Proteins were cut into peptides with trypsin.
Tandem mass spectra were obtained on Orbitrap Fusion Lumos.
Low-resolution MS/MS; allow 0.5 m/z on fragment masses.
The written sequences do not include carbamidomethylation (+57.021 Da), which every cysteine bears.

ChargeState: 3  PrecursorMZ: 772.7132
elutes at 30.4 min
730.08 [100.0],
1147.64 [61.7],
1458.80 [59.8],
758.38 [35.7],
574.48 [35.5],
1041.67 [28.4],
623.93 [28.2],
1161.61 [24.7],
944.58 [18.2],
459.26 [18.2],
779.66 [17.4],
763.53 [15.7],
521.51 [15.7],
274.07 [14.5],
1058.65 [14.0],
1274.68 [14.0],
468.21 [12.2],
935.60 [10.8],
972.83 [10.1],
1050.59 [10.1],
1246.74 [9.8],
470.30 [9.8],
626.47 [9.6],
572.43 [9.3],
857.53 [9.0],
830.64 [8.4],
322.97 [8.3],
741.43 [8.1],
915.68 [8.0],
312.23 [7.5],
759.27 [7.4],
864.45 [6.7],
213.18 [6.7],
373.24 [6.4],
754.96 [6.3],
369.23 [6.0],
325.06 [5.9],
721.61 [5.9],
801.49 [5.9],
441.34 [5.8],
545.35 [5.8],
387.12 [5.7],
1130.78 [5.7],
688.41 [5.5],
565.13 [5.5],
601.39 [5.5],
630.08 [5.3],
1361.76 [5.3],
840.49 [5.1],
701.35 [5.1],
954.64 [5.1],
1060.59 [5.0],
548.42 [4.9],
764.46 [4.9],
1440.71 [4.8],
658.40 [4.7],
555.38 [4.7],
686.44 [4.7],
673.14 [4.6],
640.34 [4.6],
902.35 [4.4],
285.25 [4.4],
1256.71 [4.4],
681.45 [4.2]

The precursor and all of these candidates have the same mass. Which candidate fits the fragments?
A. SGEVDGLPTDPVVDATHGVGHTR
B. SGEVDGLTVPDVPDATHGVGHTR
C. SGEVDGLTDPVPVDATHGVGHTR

The answer is B, SGEVDGLTVPDVPDATHGVGHTR. How many b and y ions does each candidate match? 15 for A, 23 for B and 19 for C.

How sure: 99%
Peak assignments: b3 at 274.07 | y5++ at 285.25 | b4 at 373.24 | y9++ at 468.21 | y4 at 470.30 | b6 at 545.35 | y11++ at 574.48 | y12++ at 623.93 | y6 at 626.47 | b7-H2O at 640.34 | b7 at 658.40 | y13++ at 681.45 | y14++ at 730.08 | b8-H2O at 741.43 | y7 at 763.53 | y7 13C at 764.46 | y15++ at 779.66 | b9-H2O at 840.49 | y8 at 864.45 | y9 at 935.60 | y19++ at 972.83 | y10 at 1050.59 | y11 at 1147.64 | y12 at 1246.74 | y13 at 1361.76 | y14 at 1458.80